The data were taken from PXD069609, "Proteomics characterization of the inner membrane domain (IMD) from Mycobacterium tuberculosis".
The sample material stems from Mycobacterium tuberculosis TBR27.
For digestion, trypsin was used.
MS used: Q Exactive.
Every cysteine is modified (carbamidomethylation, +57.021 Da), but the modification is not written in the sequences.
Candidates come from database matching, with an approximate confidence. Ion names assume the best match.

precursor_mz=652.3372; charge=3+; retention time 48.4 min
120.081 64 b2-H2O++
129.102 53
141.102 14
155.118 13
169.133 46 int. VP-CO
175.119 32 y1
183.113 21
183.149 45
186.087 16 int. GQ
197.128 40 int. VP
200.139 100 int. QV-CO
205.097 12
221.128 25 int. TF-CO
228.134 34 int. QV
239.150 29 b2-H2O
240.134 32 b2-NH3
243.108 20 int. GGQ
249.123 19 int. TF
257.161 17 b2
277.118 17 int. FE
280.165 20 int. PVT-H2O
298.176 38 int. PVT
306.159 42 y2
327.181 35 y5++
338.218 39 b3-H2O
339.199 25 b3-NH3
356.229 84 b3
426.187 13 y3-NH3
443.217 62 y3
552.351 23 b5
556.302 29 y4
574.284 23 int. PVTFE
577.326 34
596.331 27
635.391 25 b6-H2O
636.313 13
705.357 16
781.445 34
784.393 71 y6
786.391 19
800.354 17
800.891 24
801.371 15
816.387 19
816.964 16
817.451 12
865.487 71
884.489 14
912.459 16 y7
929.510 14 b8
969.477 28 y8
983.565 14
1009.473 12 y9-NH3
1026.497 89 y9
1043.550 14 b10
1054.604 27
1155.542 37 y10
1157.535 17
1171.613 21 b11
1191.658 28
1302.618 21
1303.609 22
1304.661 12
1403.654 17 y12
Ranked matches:
1. KQVPVTFEGGQMPIHMR	very high, 99%
Monoisotopic mass: 1953.9917 Da
Precursor mass error: -1.0 ppm
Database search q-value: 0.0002
Protein's organism: Mycobacterium tuberculosis
Residues the ladder does not order: K1-Q2, P4-V5, T6-F7